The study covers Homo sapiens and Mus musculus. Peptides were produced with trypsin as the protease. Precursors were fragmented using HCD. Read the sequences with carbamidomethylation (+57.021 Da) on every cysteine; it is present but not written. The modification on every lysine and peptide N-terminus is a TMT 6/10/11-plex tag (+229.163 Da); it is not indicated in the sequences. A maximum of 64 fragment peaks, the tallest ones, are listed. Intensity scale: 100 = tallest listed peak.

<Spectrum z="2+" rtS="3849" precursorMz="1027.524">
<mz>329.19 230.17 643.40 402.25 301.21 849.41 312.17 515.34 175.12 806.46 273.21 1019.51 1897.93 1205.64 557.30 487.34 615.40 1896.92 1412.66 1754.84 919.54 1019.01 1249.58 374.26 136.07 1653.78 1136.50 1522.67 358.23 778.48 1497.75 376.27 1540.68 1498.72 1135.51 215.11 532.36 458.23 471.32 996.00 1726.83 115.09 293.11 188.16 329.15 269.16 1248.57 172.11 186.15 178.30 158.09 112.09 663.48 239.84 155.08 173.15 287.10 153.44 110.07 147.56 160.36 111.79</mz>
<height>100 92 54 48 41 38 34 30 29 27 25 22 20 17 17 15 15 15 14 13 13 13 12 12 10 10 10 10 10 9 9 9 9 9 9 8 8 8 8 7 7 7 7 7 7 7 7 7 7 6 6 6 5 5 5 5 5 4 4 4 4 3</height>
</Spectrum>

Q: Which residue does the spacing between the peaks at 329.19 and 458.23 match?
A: It works out to 129.04, which fits glutamate (E) (residue mass 129.04).

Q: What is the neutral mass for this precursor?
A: Evaluating 2 × (m/z − 1.00728) gives 2053.033 Da.

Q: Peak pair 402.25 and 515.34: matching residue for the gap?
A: Here the gap is 113.09, a match for leucine or isoleucine (L/I) with its residue mass of 113.08.

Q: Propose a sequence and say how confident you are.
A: ATLQYLNGDYEVEPGR
Posterior probability: 99%

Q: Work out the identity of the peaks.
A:
- y3+, 329.19
- tag ion, 230.17
- b4+, 643.40
- b2+, 402.25
- b1+, 301.21
- y7+, 849.41
- y3-NH3+, 312.17
- b3+, 515.34
- y1+, 175.12
- b5+, 806.46
- a1+, 273.21
- parent-NH3++ iso1, 1019.51
- b9+, 1205.64
- y5+, 557.30
- a3+, 487.34
- a4+, 615.40
- b6+, 919.54
- parent-NH3++, 1019.01
- a2+, 374.26
- immonium Y, 136.07
- y10+ iso1, 1136.50
- y13-NH3+, 1522.67
- b11+, 1497.75
- y10+, 1135.51
- y2-NH3+, 215.11
- y4+, 458.23
- internal YE, 293.11
- y1-NH3+, 158.09
- immonium R-NH3, 112.09
- internal PG, 155.08
- internal NGD, 287.10

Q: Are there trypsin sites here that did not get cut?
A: Count: 0.

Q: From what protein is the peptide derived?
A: Adenylate cyclase type 6 (ADCY6, O43306, Homo sapiens), residues 519 to 534 (not unique: other genes encoding it, 1).

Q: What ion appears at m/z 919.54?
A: The ion b6+ gives the peak at m/z 919.54; it corresponds to the first 6 residues (ATLQYL), charge 1+.

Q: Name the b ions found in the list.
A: b1, b2, b3, b4, b5, b6, b9 and b11.